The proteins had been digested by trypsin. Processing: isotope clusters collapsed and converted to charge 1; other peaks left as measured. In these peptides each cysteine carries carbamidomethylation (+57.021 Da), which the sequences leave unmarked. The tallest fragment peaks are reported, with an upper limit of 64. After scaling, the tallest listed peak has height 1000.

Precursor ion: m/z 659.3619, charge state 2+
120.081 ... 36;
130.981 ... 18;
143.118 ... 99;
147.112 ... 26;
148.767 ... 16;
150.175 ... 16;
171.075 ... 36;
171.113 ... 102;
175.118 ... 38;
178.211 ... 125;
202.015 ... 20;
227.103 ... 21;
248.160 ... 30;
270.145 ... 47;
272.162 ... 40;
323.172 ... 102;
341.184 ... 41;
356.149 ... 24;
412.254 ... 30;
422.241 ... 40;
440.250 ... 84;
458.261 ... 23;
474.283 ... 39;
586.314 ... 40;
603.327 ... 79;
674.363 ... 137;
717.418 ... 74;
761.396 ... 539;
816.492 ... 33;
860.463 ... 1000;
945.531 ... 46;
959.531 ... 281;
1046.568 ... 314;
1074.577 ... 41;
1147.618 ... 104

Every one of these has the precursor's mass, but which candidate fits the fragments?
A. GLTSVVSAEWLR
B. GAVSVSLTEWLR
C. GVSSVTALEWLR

A, which is GLTSVVSAEWLR.

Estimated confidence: 99%
Interpreted peaks: y1 at 175.118, y3 at 474.283, y4 at 603.327, y5 at 674.363, y6 at 761.396, y7 at 860.463, y8 at 959.531, y9 at 1046.568, y10 at 1147.618, b2 at 171.113, b3 at 272.162, b5 at 458.261, b4-18 at 341.184, b5-18 at 440.250, a2 at 143.118